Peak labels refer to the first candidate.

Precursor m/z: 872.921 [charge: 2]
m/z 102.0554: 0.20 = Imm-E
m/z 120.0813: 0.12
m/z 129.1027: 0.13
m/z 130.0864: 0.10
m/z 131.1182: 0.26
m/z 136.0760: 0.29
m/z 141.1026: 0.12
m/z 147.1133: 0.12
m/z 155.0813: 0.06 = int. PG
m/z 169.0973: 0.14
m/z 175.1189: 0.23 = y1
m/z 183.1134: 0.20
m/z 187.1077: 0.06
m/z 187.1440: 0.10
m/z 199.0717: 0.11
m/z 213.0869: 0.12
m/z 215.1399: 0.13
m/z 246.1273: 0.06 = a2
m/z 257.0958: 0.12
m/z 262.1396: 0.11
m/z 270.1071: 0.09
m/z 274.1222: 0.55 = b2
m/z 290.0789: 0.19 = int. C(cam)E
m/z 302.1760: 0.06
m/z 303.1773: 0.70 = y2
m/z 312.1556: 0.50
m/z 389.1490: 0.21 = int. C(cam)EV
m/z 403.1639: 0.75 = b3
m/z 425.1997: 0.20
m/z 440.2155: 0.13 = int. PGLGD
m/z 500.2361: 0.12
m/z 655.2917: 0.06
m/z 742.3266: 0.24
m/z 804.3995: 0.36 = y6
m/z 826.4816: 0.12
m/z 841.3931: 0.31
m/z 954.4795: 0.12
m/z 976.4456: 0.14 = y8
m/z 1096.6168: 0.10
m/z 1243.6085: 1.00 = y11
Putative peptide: LC(cam)EVPGLGDWVTDQR, probability 99%
Elemental formula: C75H117N21O25S | Theoretical neutral mass: 1743.8250 Da | Intensity explained: 52% | Stretches of unproven order: L1-C2, P5-L7, G8-D9, W10-D13

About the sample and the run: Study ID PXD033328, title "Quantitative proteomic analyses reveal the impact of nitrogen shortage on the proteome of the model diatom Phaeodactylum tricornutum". This one is from Phaeodactylum tricornutum. Sample conditions: strain: Pt1 CCMP2561; material: cells; time: 7 days. For digestion, trypsin was used. Data were collected with HCD fragmentation on Q Exactive HF.